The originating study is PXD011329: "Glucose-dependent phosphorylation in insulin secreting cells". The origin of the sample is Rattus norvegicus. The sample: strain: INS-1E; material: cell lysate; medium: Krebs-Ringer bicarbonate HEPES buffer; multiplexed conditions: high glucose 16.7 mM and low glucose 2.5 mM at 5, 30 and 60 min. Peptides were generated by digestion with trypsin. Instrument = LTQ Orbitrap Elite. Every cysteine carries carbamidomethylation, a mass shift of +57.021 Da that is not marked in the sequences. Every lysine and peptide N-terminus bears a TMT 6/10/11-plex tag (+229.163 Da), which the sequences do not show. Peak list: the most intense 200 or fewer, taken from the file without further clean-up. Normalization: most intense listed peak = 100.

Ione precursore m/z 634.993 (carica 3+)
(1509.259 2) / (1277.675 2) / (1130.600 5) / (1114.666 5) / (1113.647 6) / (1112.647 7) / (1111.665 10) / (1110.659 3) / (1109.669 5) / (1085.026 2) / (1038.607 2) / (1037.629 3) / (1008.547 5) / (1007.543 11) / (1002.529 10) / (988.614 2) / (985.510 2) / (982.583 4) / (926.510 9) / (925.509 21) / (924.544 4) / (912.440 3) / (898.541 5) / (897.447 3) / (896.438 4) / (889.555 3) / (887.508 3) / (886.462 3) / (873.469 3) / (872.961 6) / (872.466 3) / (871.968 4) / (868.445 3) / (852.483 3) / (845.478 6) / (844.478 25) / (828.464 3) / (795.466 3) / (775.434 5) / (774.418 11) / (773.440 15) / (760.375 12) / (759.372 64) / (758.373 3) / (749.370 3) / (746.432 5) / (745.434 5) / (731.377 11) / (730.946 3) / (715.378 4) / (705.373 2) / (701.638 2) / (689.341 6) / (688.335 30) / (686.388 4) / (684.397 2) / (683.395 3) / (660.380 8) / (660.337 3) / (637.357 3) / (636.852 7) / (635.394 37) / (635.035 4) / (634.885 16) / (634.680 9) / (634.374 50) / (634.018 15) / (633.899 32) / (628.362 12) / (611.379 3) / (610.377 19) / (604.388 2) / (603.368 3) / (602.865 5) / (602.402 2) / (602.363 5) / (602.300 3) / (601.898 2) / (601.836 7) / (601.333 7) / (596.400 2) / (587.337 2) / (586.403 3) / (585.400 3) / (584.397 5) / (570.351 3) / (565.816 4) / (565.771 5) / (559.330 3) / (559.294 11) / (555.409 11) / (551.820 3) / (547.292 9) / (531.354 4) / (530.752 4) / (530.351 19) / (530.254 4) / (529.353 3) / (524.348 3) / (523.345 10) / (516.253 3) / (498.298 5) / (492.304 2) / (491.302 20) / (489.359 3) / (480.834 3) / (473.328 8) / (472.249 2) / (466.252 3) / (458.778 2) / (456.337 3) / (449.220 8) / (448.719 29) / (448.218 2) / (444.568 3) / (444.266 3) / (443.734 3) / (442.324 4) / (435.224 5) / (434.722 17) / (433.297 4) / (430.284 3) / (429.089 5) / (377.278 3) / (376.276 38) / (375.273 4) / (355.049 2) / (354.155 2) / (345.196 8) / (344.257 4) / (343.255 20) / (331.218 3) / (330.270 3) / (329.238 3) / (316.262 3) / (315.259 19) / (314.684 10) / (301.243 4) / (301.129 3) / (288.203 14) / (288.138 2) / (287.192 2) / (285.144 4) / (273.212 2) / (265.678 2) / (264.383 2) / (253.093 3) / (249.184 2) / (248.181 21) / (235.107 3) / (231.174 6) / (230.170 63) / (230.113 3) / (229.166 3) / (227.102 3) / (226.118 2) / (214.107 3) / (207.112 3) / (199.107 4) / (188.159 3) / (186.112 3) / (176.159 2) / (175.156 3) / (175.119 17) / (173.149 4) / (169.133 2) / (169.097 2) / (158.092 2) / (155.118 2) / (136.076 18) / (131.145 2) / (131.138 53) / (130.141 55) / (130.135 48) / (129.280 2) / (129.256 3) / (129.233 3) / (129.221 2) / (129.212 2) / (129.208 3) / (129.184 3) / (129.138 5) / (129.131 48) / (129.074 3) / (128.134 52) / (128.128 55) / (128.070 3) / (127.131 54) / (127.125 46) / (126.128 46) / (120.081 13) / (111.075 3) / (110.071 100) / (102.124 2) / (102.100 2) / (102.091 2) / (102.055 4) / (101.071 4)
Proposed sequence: DVDEAHYAYSFK
Posterior probability: 99%
Monoisotopic mass: 1901.9565 Da; Intensity explained: 55%; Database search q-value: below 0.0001
Peak assignments: 102.055: immonium E | 110.071: immonium H | 111.075: immonium H 13C | 120.081: immonium F | 126.128: tag reporter | 127.125: tag reporter | 127.131: tag reporter | 128.128: tag reporter | 128.134: tag reporter | 129.131: tag reporter | 129.138: tag reporter | 130.135: tag reporter | 130.141: tag reporter | 131.138: tag reporter | 131.145: tag reporter | 136.076: immonium Y | 207.112: int. YA-CO | 230.170: cleaved tag | 231.174: cleaved tag 13C | 235.107: int. YA | 301.129: int. HY | 345.196: b1 | 376.276: y1 | 377.278: y1 13C | 444.266: b2 | 448.719: b6^2 | 449.220: b6^2 13C | 523.345: y2 | 524.348: y2 13C | 530.254: b7^2 | 530.752: b7^2 13C | 559.294: b3 | 565.771: b8^2 | 610.377: y3 | 611.379: y3 13C | 660.337: a4 | 688.335: b4 | 689.341: b4 13C | 731.377: a5 | 759.372: b5 | 760.375: b5 13C | 773.440: y4 | 844.478: y5 | 845.478: y5 13C | 896.438: b6 | 897.447: b6 13C | 1007.543: y6 | 1008.547: y6 13C